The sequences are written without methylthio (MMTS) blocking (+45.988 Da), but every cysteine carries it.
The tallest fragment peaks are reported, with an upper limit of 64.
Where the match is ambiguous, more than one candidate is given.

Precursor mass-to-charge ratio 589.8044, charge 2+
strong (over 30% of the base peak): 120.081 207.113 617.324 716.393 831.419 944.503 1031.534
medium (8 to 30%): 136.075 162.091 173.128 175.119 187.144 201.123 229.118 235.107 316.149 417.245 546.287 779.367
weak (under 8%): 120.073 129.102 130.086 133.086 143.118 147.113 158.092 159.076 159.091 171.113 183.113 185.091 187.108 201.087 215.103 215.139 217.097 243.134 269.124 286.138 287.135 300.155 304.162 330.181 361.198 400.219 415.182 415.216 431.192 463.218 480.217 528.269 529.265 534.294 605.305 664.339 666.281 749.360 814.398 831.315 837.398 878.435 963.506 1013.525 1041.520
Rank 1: FSIDVAEIER, confident, 99%
Mods: none; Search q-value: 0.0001; Neutral mass: 1177.594 Da; Residues the ladder does not order: none
Peak identities: y1+ = 175.119, y2+ = 304.162, y3+ = 417.245, y4+ = 546.287, y5+ = 617.324, y6+ = 716.393, y7+ = 831.419, y8+ = 944.503, y9+ = 1031.534, b2+ = 235.107, b4+ = 463.218, y1-NH3+ = 158.092, y2-NH3+ = 287.135, y3-NH3+ = 400.219, y4-NH3+ = 529.265, y7-NH3+ = 814.398, y9-H2O+ = 1013.525, b2-H2O+ = 217.097, b3-H2O+ = 330.181, a2+ = 207.113, int. VA-CO = 143.118, int. VA = 171.113, int. SI-CO = 173.128, int. SI-H2O = 183.113, int. DV-CO = 187.108, int. AE = 201.087, int. SI = 201.123, int. DV = 215.103, int. EI-CO = 215.139, int. ID = 229.118, int. EI = 243.134, int. DVA = 286.138, int. VAE = 300.155, int. SID = 316.149, int. DVAE = 415.182, int. SIDV = 415.216, imm. F = 120.081

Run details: Sample organism: Marchantia polymorpha. Enzyme: trypsin. Which instrument and fragmentation? Orbitrap Exploris 480 and HCD.